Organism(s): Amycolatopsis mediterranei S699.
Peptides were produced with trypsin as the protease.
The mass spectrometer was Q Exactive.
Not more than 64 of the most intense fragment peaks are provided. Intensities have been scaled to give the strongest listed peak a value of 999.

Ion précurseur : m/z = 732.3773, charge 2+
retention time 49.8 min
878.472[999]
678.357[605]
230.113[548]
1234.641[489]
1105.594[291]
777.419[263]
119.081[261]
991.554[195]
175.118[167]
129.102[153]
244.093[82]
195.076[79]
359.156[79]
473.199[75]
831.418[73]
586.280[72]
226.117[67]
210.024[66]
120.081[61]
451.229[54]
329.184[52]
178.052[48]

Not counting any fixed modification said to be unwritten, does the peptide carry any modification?
No, nothing to report.

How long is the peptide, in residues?
Residue count: 13.

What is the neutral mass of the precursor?
The expression (m/z − 1.00728) × 2 evaluates to 1462.740 Da.

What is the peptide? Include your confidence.
TQENITVGAVFER (99%)

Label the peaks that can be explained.
120.08,F immonium
175.12,y1
230.11,b2
244.09,internal EN
359.16,b3
451.23,y3
473.20,b4
586.28,b5
678.36,y6
777.42,y7
878.47,y8
991.55,y9
1105.59,y10
1234.64,y11

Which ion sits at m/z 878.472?
m/z 878.472 is y8: the last 8 residues (TVGAVFER), charge 1+.

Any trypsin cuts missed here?
No, none.

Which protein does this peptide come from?
Cyclopropane-fatty-acyl-phospholipid synthase (RAM_23005, A0A9R0NYM8), residues 12 to 24.

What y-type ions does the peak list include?
y1, y3, y6, y7, y8, y9, y10 and y11.